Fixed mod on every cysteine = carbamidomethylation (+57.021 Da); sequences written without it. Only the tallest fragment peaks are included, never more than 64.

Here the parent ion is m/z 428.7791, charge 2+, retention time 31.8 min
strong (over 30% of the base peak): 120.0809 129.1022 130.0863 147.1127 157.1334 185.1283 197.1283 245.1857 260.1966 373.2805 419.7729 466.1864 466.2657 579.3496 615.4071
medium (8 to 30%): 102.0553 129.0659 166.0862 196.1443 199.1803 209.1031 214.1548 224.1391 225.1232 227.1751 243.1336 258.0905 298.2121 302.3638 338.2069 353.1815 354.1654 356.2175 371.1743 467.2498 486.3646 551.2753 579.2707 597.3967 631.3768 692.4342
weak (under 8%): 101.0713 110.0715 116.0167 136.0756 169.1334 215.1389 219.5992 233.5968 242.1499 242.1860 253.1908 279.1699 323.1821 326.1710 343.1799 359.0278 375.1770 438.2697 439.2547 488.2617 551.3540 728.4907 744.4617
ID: QIELLLK (almost certain, 99%)
Mods: none; Formula: C40H73N9O11; Monoisotopic mass: 855.5430 Da; Precursor mass error: +0.8 ppm; Intensity explained: 52%; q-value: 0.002; Measured neutral mass: 855.544 Da; Order not shown by the fragments: none
Labelled peaks: 419.7729: parent-H2O^2, 147.1127: y1, 260.1966: y2, 615.4071: y5, 579.3496: b5-H2O, 130.0863: y1-NH3, 466.2657: b4-H2O, 129.1022: y1-H2O, 373.2805: y3, 486.3646: y4, 354.1654: b3-NH3, 199.1803: int. LL-CO, 214.1548: a2, 597.3967: y5-H2O, 225.1232: b2-NH3, 102.0553: imm(E), 227.1751: int. LL, 243.1336: int. IE, 356.2175: int. IEL, 224.1391: b2-H2O, 353.1815: b3-H2O, 467.2498: b4-NH3, 338.2069: int. IEL-H2O, 692.4342: b6-H2O, 242.1860: y2-H2O, 101.0713: a1, 728.4907: y6, 215.1389: int. IE-CO, 242.1499: b2

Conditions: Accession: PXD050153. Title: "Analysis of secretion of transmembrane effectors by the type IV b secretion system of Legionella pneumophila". The material is from Legionella pneumophila. Protease: trypsin. Instrument and fragmentation method: Q Exactive, HCD.